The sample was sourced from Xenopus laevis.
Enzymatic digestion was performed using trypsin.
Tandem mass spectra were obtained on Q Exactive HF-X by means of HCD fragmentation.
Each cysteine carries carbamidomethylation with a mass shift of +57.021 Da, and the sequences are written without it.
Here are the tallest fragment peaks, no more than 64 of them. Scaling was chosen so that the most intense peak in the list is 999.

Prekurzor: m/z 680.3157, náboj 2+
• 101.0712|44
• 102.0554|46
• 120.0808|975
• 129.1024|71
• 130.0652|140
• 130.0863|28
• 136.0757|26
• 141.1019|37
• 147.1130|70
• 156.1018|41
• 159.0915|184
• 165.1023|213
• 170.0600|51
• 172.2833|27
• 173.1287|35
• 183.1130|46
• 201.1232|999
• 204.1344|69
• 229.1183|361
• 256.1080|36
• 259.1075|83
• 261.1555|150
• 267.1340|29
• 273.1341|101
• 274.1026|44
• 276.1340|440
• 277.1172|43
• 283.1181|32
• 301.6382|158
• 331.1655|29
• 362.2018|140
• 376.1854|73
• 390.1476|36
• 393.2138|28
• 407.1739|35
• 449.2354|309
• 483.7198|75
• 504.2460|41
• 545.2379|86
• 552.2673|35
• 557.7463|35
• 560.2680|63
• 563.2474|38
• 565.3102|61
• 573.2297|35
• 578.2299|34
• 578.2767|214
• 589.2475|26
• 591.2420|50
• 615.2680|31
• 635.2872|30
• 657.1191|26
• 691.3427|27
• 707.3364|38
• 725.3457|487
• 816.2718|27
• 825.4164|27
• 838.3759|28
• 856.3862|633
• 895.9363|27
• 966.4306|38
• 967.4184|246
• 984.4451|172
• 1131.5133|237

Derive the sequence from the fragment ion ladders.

The precursor, m/z 680.3157 with charge state 2+, has neutral mass 1358.617 Da.

We read the y series from the C-terminus, starting from water plus a proton (19.018):
y1 147.1130: +128.0952 = K
y2 204.1344: +57.0214 = G
y3 261.1555: +57.0211 = G
y4 362.2018: +101.0463 = T
y5 449.2354: +87.0336 = S
y6 578.2767: +129.0413 = E
y7 725.3457: +147.0690 = F
y8 856.3862: +131.0405 = M
y9 984.4451: +128.0589 = Q
y10 1131.5133: +147.0682 = F
Interval from the last y ion to the full peptide (MH+): 228.11 = possibly D + L/I, or E + V, or M + P (order not shown)

Reading from the N-terminal end, the b series starts at a proton (1.007):
b2 229.1183: +228.1110 = possibly D + L/I, or E + V, or M + P (order not shown)
b3 376.1854: +147.0671 = F
b4 504.2460: +128.0606 = Q
b5 635.2872: +131.0412 = M

From these steps alone: [gap 228.1110]FQMFESTGGK.

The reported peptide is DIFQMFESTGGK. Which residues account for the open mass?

228.1110: DI, 228.111 by calculation
Whole peptide: calculated 1358.618 Da, measured 1358.617.

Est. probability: 99%
Peak labels: 101.07 = Q immonium, 102.06 = E immonium, 120.08 = F immonium, 129.10 = y1-H2O, 130.09 = y1-NH3, 147.11 = y1, 201.12 = a2, 204.13 = y2, 229.12 = b2, 259.11 = internal FE-H2O, 261.16 = y3, 276.13 = internal FQ, 277.12 = internal FE, 362.20 = y4, 376.19 = b3, 407.17 = internal FQM, 449.24 = y5, 483.72 = y9-H2O(2+), 504.25 = b4, 557.75 = y10-NH3(2+), 560.27 = y6-H2O, 578.28 = y6, 635.29 = b5, 707.34 = y7-H2O, 725.35 = y7, 838.38 = y8-H2O, 856.39 = y8, 966.43 = y9-H2O, 967.42 = y9-NH3, 984.45 = y9, 1131.51 = y10